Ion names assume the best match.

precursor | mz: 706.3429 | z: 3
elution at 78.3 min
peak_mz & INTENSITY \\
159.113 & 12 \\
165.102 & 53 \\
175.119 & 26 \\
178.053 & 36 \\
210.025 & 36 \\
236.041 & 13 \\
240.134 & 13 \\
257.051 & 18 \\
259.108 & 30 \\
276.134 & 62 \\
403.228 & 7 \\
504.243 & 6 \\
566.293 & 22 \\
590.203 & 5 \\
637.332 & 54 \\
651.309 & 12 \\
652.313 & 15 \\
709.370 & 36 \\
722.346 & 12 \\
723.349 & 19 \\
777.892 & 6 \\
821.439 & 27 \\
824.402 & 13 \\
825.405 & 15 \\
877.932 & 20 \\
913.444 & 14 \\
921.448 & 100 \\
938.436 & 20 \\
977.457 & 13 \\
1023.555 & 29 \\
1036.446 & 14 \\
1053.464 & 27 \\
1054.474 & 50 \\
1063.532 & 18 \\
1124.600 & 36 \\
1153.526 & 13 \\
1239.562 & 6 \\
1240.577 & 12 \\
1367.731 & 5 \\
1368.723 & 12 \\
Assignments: y1 = 175.119, b2-17 = 259.108, b2 = 276.134, y3 = 403.228, y4 = 566.293, y5 = 637.332, y15-18^2 = 825.405, y16^2 = 877.932, y17^2 = 921.448, y9 = 1023.555, y10 = 1124.600, y12 = 1367.731
Possible sequences:
#1 FQSSNDADKTTTLAAYVER | 99%
Modifications: none
Monoisotopic mass: 2116.0073 Da
Explained intensity: 43%
Cleavages seen: 9 of 18
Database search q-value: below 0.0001
Measured neutral mass: 2116.007 Da
Order taken from the database: F1-Q2, S4-A7, D8-K9, T11-A14, V17-E18

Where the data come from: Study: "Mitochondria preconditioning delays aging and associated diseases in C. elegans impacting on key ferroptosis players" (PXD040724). The specimen is from Caenorhabditis elegans. About 4000 worms per sample lysed with a TissueLyser II, in-solution tryptic digestion, micro-SPE clean-up, LC-MS/MS on a Q Exactive. Conditions of this sample: material: whole worms; extract: tryptic digest of worm lysate. Proteolytic enzyme: trypsin. Data acquired on Q Exactive.